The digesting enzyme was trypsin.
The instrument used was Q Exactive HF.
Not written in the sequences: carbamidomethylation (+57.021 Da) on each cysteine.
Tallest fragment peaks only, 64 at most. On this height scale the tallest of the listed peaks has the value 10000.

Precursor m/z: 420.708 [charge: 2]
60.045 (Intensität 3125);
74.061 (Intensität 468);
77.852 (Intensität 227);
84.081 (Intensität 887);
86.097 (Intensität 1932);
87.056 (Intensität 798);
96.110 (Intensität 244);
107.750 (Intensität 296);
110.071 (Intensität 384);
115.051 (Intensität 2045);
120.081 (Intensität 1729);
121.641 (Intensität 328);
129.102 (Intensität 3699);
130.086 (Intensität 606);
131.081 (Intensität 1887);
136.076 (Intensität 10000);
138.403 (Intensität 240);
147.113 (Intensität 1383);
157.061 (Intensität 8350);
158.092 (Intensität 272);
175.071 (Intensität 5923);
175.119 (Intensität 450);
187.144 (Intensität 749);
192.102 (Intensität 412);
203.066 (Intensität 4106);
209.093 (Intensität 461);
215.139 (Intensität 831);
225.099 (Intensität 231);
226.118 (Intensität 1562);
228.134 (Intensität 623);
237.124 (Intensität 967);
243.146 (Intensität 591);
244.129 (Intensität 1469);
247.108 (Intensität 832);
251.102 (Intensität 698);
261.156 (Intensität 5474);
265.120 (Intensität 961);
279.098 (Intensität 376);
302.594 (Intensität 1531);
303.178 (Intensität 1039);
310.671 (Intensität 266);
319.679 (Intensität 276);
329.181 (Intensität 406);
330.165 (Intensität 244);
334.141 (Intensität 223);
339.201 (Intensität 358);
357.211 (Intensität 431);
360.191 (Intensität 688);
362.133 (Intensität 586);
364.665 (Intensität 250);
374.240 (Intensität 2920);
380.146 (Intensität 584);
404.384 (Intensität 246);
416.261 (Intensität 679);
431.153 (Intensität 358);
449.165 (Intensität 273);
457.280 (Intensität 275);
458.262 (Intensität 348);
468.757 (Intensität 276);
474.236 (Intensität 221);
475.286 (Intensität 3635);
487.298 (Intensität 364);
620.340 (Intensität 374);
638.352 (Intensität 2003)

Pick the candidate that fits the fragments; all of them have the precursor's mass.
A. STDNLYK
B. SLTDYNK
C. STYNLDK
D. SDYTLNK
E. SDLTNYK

Choose D, SDYTLNK. b and y ion matches: 1 for A, 2 for B, 1 for C, 7 for D and 4 for E.

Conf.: 99%
Explained peaks: 147.113 y1+ | 261.156 y2+ | 374.240 y3+ | 475.286 y4+ | 638.352 y5+ | 319.679 y5++ | 203.066 b2+ | 129.102 y1-H2O+ | 130.086 y1-NH3+ | 243.146 y2-H2O+ | 244.129 y2-NH3+ | 357.211 y3-NH3+ | 457.280 y4-H2O+ | 458.262 y4-NH3+ | 620.340 y5-H2O+ | 310.671 y5-H2O++ | 449.165 b4-H2O+ | 60.045 a1+ | 175.071 a2+ | 187.144 internal TL-CO | 215.139 internal TL | 228.134 internal LN | 237.124 internal YT-CO | 247.108 internal YT-H2O | 251.102 internal DY-CO | 265.120 internal YT | 279.098 internal DY | 329.181 internal TLN | 362.133 internal DYT-H2O | 380.146 internal DYT | 74.061 imm T | 84.081 imm K-NH3 | 86.097 imm L/I | 87.056 imm N | 136.076 imm Y